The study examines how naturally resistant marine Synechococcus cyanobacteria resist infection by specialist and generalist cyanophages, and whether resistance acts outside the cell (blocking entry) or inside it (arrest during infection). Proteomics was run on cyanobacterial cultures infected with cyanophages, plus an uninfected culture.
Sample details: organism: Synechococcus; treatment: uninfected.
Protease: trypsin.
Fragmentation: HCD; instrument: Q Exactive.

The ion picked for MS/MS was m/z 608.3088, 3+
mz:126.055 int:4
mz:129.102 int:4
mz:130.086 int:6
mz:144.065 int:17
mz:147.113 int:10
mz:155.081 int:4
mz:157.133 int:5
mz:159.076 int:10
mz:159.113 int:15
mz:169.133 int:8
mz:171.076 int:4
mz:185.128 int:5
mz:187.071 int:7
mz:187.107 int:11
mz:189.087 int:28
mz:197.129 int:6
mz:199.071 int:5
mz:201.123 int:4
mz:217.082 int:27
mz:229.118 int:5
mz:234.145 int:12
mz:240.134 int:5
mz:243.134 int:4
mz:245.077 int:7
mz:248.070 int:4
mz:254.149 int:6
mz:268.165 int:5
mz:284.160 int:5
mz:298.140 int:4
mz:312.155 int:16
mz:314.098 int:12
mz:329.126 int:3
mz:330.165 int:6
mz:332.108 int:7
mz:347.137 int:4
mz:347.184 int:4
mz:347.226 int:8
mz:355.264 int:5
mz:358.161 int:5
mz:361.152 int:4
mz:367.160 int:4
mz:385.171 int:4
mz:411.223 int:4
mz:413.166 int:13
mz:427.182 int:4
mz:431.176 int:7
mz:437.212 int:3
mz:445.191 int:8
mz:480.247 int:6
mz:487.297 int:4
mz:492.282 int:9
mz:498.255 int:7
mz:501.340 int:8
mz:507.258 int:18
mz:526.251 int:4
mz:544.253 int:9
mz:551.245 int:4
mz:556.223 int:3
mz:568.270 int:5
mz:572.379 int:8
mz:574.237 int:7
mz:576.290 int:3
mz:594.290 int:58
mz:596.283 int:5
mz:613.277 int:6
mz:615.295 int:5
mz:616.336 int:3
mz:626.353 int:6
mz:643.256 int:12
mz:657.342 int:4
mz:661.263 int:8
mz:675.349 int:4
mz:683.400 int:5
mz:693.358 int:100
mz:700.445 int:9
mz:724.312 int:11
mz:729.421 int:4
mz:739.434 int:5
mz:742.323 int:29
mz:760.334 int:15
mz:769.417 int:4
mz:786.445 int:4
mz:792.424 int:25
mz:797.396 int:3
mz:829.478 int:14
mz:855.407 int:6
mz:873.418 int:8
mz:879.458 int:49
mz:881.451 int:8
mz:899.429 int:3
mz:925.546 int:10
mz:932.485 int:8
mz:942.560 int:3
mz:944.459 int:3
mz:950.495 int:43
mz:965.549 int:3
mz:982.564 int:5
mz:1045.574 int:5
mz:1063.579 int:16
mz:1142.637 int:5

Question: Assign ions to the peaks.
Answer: 147.113 -> y_1 +K, 234.145 -> y_2 +S, 347.226 -> y_3 +L, 507.258 -> y_4 +C(+57.02), 594.290 -> y_5 +S, 693.358 -> y_6 +V, 347.184 -> y_6 2+, 792.424 -> y_7 +V, 879.458 -> y_8 +S, 950.495 -> y_9 +A, 1063.579 -> y_10 +I, 217.082 -> b_2 +DT, 330.165 -> b_3 +I, 445.191 -> b_4 +D, 574.237 -> b_5 +E, 661.263 -> b_6 +S, 760.334 -> b_7 +V, 873.418 -> b_8 +I, 944.459 -> b_9 +A, 129.102 -> y_1-H2O, 130.086 -> y_1-NH3, 675.349 -> y_6-H2O, 932.485 -> y_9-H2O, 1045.574 -> y_10-H2O, 616.336 -> y_12-H2O 2+, 199.071 -> b_2-H2O, 312.155 -> b_3-H2O, 427.182 -> b_4-H2O, 556.223 -> b_5-H2O, 643.256 -> b_6-H2O, 742.323 -> b_7-H2O, 855.407 -> b_8-H2O, 189.087 -> a_2, 157.133 -> int IA-CO, 159.076 -> int AS, 159.113 -> int SV-CO, 185.128 -> int IA, 187.107 -> int SV, 201.123 -> int LS, 229.118 -> int ID, 245.077 -> int DE, 248.070 -> int SC(+57.02), 314.098 -> int DES-H2O, 329.126 -> int VSC(+57.02)-H2O, 332.108 -> int DES, 347.137 -> int VSC(+57.02), 358.161 -> int IDE, 361.152 -> int SC(+57.02)L, 431.176 -> int DESV

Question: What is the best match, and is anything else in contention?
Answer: DTIDESVIASVVSC(+57.02)LSK
Confidence: 99%
Also possible: nothing close
Another precursor seems to contribute: DANPGIIEALEQAGALLK, charge 3, m/z 608.34; its peaks: 187.071 -> b_2, 501.340 -> y_5, 568.270 -> b_6, 572.379 -> y_6, 829.478 -> y_8, 942.560 -> y_9, 1142.637 -> y_11